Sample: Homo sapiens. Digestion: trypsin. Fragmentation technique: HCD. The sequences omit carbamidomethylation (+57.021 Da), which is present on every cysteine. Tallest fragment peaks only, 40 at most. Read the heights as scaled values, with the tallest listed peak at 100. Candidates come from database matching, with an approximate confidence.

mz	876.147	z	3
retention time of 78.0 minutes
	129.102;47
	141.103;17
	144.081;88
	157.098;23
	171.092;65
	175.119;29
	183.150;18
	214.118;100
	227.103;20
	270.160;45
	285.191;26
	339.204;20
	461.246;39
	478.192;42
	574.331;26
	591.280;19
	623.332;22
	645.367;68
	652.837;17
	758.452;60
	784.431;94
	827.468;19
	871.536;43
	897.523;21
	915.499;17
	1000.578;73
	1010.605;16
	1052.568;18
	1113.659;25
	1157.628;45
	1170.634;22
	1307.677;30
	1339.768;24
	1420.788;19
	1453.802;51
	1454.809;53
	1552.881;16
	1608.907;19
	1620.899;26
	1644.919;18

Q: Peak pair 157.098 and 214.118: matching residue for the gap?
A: The residue mass of glycine (G) is 57.021, which matches the gap of 57.020.

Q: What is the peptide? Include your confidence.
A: {"(+43.01)-LGVPLGAFHASLLHCLLPQLSSPR": 0.99}

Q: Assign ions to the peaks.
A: 129.10 a1; 157.10 b1; 175.12 y1; 214.12 b2; 285.19 a3; 339.20 int. LPQ; 623.33 int. PLGAFH; 784.43 y7; 897.52 y8; 1010.61 y9; 1052.57 y19++; 1157.63 y21++; 1170.63 y10; 1307.68 y11; 1420.79 y12; 1620.90 y14

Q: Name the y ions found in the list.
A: y1, y7, y8, y9, y10, y11, y12, y14, y19 and y21.

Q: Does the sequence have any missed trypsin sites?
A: No, none.

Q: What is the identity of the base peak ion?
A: Assignment for m/z 214.118: b2, i.e. the first 2 residues (LG), charge 1+.

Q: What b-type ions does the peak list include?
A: b1 and b2.